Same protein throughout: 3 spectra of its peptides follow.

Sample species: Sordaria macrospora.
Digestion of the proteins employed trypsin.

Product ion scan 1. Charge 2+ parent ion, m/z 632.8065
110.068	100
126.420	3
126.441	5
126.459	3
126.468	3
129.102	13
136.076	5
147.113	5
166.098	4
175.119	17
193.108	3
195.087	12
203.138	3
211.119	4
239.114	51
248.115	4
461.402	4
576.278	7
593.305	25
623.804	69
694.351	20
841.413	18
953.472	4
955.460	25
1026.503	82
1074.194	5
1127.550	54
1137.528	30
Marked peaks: 175.119 = y1, 593.305 = y5, 694.351 = y6, 841.413 = y7, 955.460 = y8, 1026.503 = y9, 1127.550 = y10, 239.114 = b2, 576.278 = y5-NH3, 211.119 = a2, 623.804 = parent-H2O 2+, 136.076 = Y immonium
Assignment: HTANFTPYSAR
P(correct): 0.99

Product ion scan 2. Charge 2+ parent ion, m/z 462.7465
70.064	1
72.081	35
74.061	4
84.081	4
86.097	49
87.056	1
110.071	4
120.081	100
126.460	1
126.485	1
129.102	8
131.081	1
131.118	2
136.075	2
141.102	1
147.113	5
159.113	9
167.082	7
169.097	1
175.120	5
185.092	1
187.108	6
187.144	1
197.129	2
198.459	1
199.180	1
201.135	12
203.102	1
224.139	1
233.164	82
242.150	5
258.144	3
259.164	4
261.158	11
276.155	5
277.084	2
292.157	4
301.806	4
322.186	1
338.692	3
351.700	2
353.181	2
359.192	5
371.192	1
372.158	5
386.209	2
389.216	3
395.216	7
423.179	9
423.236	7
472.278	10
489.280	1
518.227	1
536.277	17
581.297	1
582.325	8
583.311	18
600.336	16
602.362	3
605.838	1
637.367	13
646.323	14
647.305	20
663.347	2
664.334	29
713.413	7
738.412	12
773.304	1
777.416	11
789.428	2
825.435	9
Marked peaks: 147.113 = y1, 276.155 = y2, 536.277 = y4, 664.334 = y5, 777.416 = y6, 261.158 = b2, 389.216 = b3, 129.102 = y1-H2O, 258.144 = y2-H2O, 359.192 = y3-CH4SO, 472.278 = y4-CH4SO, 600.336 = y5-CH4SO, 646.323 = y5-H2O, 647.305 = y5-NH3, 713.413 = y6-CH4SO, 233.164 = a2, 242.150 = int LQ, 277.084 = int M[Oxidation]E, 518.227 = int QLM[Oxidation]E, 84.081 = K-NH3 immonium, 86.097 = L/I immonium, 120.081 = F immonium
Assignment: FLQLM[Oxidation]EK
P(correct): 0.99

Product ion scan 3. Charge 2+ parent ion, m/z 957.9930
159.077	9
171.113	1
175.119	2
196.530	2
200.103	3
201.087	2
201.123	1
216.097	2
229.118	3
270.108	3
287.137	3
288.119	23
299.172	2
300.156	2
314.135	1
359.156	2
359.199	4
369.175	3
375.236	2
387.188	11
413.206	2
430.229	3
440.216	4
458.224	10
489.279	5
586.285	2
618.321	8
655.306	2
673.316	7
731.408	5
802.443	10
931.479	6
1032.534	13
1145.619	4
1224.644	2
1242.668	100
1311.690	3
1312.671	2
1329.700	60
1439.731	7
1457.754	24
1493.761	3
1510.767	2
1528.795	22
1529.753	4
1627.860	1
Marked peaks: 175.119 = y1, 375.236 = y3, 489.279 = y4, 618.321 = y5, 731.408 = y6, 802.443 = y7, 931.479 = y8, 1032.534 = y9, 1145.619 = y10, 1242.668 = y11, 1329.700 = y12, 1457.754 = y13, 1528.795 = y14, 1627.860 = y15, 159.077 = b2, 288.119 = b3, 387.188 = b4, 458.224 = b5, 586.285 = b6, 673.316 = b7, 1311.690 = y12-H2O, 1312.671 = y12-NH3, 270.108 = b3-H2O, 369.175 = b4-H2O, 440.216 = b5-H2O, 655.306 = b7-H2O, 430.229 = a5, 171.113 = int VA, 200.103 = int AQ, 201.087 = int AE, 201.123 = int SL, 216.097 = int QS, 229.118 = int EV, 287.137 = int AQS, 299.172 = int VAQ, 300.156 = int AEV
Assignment: SAEVAQSPITEAIENSLR
P(correct): 0.99

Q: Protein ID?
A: ECM29 protein (SMACR_01454, A0A8S8ZUE5).